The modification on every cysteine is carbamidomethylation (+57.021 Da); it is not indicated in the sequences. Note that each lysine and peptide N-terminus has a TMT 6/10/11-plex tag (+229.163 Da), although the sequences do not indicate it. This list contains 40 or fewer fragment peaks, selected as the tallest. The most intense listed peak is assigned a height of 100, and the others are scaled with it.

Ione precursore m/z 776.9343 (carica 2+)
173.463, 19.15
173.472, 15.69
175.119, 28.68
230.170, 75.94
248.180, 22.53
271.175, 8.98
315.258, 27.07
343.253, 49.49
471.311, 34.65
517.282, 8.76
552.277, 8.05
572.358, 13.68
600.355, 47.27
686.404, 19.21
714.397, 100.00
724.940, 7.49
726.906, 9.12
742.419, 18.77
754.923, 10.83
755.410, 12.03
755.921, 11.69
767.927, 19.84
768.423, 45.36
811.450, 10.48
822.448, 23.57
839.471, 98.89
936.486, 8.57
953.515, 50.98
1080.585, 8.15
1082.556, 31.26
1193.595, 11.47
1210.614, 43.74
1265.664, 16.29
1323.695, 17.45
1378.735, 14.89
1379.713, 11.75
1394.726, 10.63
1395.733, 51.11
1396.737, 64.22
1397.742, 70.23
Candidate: LQENPPTAGQIR (99%)
Modified residues: only the fixed ones
Molecular formula: C64[13C]4H114N19[15N]O21
Monoisotopic mass: 1551.8572 Da
Cleavages seen: 8 of 11
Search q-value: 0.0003
Protein's organism: Chaetomium thermophilum
Ions assigned: 175.12 y1 | 742.42 y7 | 839.47 y8 | 953.52 y9 | 1082.56 y10 | 1210.61 y11 | 343.25 b1 | 471.31 b2 | 600.36 b3 | 714.40 b4 | 811.45 b5 | 1080.59 b8 | 1265.66 b10 | 271.18 y2-NH3 | 822.45 y8-NH3 | 936.49 y9-NH3 | 1193.60 y11-NH3 | 315.26 a1 | 572.36 a3 | 686.40 a4 | 767.93 p-H2O^2 | 768.42 p-NH3^2 | 552.28 int PPTAGQ | 230.17 tag ion

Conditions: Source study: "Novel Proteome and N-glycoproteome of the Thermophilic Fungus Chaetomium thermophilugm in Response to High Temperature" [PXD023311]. The sample analysed here came from Thermochaetoides thermophila. The study asks how the thermophilic fungus Chaetomium thermophilum adapts to high temperature. Mycelia grown for 3 days at the minimum, optimum and maximum growth temperatures (30, 50 and 55 °C) were compared by TMT-labelled quantitative proteomics and HILIC-enriched N-glycoproteomics. Experimental condition: strain: CGMCC 3.17990; material: mycelium; medium: CCM medium; time: 3 days growth; temperature: 30, 50 and 55 °C mixed in one TMT set; fraction: 18. Digest: trypsin. The fragmentation method was HCD, and the measurements were made on Q Exactive Plus.